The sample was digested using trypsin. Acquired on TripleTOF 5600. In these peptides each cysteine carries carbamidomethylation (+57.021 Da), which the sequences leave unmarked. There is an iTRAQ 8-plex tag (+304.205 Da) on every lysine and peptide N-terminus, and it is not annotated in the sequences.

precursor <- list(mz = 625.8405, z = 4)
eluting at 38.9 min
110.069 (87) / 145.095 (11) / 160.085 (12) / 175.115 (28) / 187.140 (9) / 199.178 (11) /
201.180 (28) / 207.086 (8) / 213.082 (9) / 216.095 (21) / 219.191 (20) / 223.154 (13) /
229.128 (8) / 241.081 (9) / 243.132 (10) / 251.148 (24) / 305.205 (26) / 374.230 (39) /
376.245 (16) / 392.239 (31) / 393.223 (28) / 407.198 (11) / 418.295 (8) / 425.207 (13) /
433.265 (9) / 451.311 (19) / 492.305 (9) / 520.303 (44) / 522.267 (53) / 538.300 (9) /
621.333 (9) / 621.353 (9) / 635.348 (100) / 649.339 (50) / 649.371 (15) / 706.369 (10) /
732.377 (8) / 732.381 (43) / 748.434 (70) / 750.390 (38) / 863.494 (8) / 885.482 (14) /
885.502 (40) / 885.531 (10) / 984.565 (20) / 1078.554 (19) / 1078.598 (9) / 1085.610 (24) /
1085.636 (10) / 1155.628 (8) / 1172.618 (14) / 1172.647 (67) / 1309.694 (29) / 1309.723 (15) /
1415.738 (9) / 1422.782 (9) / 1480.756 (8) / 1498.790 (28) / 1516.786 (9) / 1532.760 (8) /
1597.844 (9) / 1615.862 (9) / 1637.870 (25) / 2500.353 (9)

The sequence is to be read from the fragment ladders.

Given a precursor m/z of 625.8405 and a charge of 4+, the neutral mass equals 2499.333 Da.

y series, C-terminal end first, starting from the mass of water plus a proton (19.018):
y1 175.115: +156.097 = R
y3 393.223: +218.108 = a gap consistent with A + F
y4 522.267: +129.044 = E
y5 635.348: +113.081 = L/I
y6 748.434: +113.086 = L/I
y7 885.502: +137.068 = H
y8 984.565: +99.063 = V
y9 1085.610: +101.045 = T
y10 1172.647: +87.037 = S
y11 1309.694: +137.047 = H
y12 1422.782: +113.088 = L/I
y14 1637.870: +215.088 = a gap consistent with N + T, or Q + S
From the last y ion up to MH+: 862.47 = a stretch of undetermined residues

b series, N-terminal end first, starting from the mass of a proton (1.007):
b1 392.239: +391.232 = S with the terminal +304.21
b2 520.303: +128.064 = Q
b3 649.339: +129.036 = E
b4 750.390: +101.051 = T
b5 863.494: +113.104 = L/I
b? 1615.862: +752.368 = a stretch of undetermined residues

These singly charged ions give only part of the sequence: SQETL{215.088}LHSTVHLLE{218.108}R. L stands for leucine or isoleucine, which have the same mass.

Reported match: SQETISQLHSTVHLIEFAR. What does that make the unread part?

- SQ: calculated 215.091, observed 215.088
- FA: calculated 218.106, observed 218.108
The whole peptide comes to 2499.339 Da, against 2499.333 measured.

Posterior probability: 99%
Ions assigned: 175.115 -> y1, 393.223 -> y3, 522.267 -> y4, 635.348 -> y5, 748.434 -> y6, 885.502 -> y7, 984.565 -> y8, 1085.610 -> y9, 1172.647 -> y10, 1309.694 -> y11, 1422.782 -> y12, 1637.870 -> y14, 392.239 -> b1, 520.303 -> b2, 649.339 -> b3, 750.390 -> b4, 863.494 -> b5, 1078.554 -> b7, 1415.738 -> b10, 1516.786 -> b11, 1615.862 -> b12, 229.128 -> y2-NH3, 1155.628 -> y10-NH3, 732.381 -> b4-H2O, 1498.790 -> b11-H2O, 1597.844 -> b12-H2O, 492.305 -> a2, 621.353 -> a3, 621.333 -> precursor-H2O++++, 2500.353 -> precursor, 216.095 -> int. SQ, 223.154 -> int. LH-CO, 243.132 -> int. IE, 251.148 -> int. LH, 110.069 -> immonium H